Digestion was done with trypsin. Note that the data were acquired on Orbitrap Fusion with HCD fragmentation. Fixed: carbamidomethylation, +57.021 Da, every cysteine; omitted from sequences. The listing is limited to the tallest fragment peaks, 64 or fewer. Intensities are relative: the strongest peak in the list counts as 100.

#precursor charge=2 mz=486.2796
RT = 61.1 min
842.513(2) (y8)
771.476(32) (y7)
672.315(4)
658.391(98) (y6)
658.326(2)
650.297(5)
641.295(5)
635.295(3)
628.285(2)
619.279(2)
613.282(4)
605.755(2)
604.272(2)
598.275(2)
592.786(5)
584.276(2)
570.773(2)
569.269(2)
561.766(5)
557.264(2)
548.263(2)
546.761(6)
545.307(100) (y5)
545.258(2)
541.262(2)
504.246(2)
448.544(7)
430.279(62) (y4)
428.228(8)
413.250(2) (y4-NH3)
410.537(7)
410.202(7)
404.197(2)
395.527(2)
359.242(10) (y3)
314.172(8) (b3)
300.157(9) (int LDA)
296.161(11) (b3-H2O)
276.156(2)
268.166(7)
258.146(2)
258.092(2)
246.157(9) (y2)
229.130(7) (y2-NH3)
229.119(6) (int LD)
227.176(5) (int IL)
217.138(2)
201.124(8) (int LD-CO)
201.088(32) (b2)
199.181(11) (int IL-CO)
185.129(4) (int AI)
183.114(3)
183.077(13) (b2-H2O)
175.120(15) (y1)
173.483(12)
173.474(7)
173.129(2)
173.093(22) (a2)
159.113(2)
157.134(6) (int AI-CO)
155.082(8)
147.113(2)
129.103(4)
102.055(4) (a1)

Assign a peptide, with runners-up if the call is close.
EAILDALAR 99%

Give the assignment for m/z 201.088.
m/z 201.088 represents b2, namely the first 2 residues (EA), charge 1+.

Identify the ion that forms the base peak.
The peak at m/z 545.307 belongs to y5, i.e. the last 5 residues (DALAR), charge 1+.